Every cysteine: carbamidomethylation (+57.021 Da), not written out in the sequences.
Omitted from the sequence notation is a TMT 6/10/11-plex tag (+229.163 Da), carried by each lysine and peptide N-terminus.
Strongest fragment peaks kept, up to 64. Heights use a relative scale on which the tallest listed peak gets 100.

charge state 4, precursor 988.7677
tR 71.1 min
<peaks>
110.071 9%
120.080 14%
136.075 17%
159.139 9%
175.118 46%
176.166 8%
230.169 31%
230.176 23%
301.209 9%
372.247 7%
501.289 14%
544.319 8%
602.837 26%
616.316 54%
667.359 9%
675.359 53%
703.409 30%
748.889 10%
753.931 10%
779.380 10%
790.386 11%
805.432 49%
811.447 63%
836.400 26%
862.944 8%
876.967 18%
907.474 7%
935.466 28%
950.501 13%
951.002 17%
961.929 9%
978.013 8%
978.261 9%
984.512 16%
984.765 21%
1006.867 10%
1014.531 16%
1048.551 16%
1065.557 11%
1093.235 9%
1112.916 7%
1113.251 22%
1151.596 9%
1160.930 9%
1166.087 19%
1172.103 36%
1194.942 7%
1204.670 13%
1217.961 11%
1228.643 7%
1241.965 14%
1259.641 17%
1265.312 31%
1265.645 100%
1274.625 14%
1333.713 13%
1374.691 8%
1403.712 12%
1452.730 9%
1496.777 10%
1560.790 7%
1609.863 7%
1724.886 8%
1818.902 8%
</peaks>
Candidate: AAEDYGVIKTDMFQTVDLYEGKDMAAVQR
ID confidence: 99%
Modified residues: only the fixed ones
Calculated mass: 3951.0367 Da
Precursor error: +1.3 ppm
Matched intensity: 71%
Cleavages seen: 23 of 28
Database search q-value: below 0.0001
Protein: Transgelin (Tagln, P37804)
Residues: 100-128
Species: Mus musculus
Order taken from the database: T15-V16, G21-K22, A25-Q28
Peak annotations: 120.080: immonium F, 136.075: immonium Y, 175.118: y1, 230.169: tag ion, 301.209: b1, 372.247: b2, 501.289: b3, 544.319: y5, 602.837: y9++, 616.316: b4, 667.359: y10++, 675.359: y6, 703.409: b9++, 748.889: y11++, 753.931: b10++, 779.380: b5, 790.386: y7, 805.432: y12++, 811.447: b11++, 836.400: b6, 862.944: y13++, 876.967: b12++, 907.474: a7, 935.466: b7, 950.501: b13++, 951.002: b13++ iso1, 984.512: precursor-NH3++++, 984.765: precursor-NH3++++ iso1, 1014.531: b14++, 1048.551: b8, 1093.235: b23+++, 1112.916: y25+++, 1113.251: y25+++ iso1, 1166.087: y18++, 1172.103: b17++, 1204.670: y9, 1217.961: y28+++, 1228.643: b18++, 1333.713: y10, 1374.691: b20++, 1496.777: y11, 1609.863: y12, 1724.886: y13

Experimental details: Taxon: Mus musculus. Cleaved with trypsin. Fragment spectra were generated by HCD and measured on Orbitrap Exploris 240.